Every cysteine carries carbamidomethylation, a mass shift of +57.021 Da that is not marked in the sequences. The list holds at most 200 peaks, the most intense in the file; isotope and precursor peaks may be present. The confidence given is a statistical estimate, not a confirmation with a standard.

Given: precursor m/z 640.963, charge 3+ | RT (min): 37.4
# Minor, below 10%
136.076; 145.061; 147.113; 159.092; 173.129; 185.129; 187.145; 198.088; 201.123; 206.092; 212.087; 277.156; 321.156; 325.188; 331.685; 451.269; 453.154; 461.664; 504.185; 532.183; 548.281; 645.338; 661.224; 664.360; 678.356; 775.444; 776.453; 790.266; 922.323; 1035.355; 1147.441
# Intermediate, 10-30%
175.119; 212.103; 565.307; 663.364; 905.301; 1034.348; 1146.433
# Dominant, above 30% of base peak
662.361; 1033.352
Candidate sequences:
* SGM(diox)SHEEDQLIPNLYR: 85%
* another sequence or form: 15%
Modifications: dioxidation on M3; Molecular formula: C80H125N23O30S; Calculated monoisotopic mass: 1919.8683 Da; Bond coverage: 11 of 15; Organism: Homo sapiens
Fragment assignments: 136.076 -> imm(Y); 145.061 -> b2; 175.119 -> y1; 212.103 -> int PN; 277.156 -> int LY; 321.156 -> y2-17; 325.188 -> int IPN; 331.685 -> y5^2+; 451.269 -> y3; 453.154 -> b8^2+; 504.185 -> a5; 532.183 -> b5; 548.281 -> y4-17; 565.307 -> y4; 645.338 -> y5-17; 661.224 -> b6; 662.361 -> y5; 663.364 -> y5 13C; 775.444 -> y6; 776.453 -> y6 13C; 790.266 -> b7; 905.301 -> b8; 1033.352 -> b9; 1034.348 -> b9 13C; 1035.355 -> b9 13C2; 1146.433 -> b10; 1147.441 -> b10 13C

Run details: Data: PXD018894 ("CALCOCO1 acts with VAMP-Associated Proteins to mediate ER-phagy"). The material is from Homo sapiens. Recorded for this sample: strain: Flp-In T-REx HEK293; material: cell lysate; genotype: stable expression of EGFP-CALCOCO1; treatment: bait: EGFP-CALCOCO1; extract: GFP immunoprecipitate. Peptides were produced with trypsin as the protease. For these measurements the instrument was Q Exactive and fragmentation was done by HCD.